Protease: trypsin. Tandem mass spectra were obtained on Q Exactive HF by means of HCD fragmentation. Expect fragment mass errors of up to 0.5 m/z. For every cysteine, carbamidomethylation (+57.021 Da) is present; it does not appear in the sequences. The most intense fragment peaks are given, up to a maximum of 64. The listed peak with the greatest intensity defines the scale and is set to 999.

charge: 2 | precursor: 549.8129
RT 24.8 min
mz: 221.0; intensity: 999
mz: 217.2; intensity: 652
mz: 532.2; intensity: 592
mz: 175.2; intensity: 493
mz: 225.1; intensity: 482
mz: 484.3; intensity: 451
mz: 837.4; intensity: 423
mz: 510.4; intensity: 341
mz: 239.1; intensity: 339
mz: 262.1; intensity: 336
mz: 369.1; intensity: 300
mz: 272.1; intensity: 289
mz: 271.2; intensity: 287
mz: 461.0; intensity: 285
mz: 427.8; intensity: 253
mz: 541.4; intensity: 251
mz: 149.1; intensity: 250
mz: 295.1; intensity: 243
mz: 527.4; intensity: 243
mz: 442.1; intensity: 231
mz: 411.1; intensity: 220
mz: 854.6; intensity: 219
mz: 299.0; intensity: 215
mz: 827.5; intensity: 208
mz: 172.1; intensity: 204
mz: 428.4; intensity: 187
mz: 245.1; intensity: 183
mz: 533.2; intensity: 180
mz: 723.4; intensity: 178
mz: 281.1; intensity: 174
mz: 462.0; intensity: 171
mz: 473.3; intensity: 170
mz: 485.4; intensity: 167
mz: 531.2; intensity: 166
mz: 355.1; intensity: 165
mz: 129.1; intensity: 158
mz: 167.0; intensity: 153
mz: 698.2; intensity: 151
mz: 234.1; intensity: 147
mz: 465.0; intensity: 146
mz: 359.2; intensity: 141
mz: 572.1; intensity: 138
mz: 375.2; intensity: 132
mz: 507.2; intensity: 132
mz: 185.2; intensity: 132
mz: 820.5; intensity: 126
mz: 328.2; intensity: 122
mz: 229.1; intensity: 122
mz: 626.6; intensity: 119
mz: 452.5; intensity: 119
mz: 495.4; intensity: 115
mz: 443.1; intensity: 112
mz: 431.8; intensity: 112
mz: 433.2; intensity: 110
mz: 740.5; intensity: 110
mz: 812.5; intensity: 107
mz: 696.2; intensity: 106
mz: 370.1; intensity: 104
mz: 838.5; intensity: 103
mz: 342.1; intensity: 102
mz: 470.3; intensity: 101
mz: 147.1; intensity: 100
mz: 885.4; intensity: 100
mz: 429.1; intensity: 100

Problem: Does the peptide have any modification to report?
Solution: No modifications to list.

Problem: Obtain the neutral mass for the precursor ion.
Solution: 1097.611 Da, where the mass equals 2 times (m/z − 1.00728).

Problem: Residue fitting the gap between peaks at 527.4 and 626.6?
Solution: Measured gap 99.2 versus residue mass 99.1: a match to valine (V).

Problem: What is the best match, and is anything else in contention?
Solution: MLNNVVRPR
Posterior probability: 0.99

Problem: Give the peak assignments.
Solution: a2 (217.2), y1 (175.2), y8^2 (484.3), y4-NH3 (510.4), y2 (272.1), y4 (527.4), y7 (854.6), b7 (827.5), y3 (428.4), b2 (245.1), b4 (473.3), b3 (359.2), y5 (626.6), y6 (740.5), b3-NH3 (342.1)

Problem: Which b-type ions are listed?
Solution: b2, b3, b4 and b7.

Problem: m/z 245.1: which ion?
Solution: The peak at m/z 245.1 is b2: the first 2 residues (ML), charge 1+.

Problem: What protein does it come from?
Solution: Protein HTATIP2 (HTATIP2, Q9BUP3), residues 210 to 218.

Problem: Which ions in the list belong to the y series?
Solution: y1, y2, y3, y4, y5, y6, y7 and y8.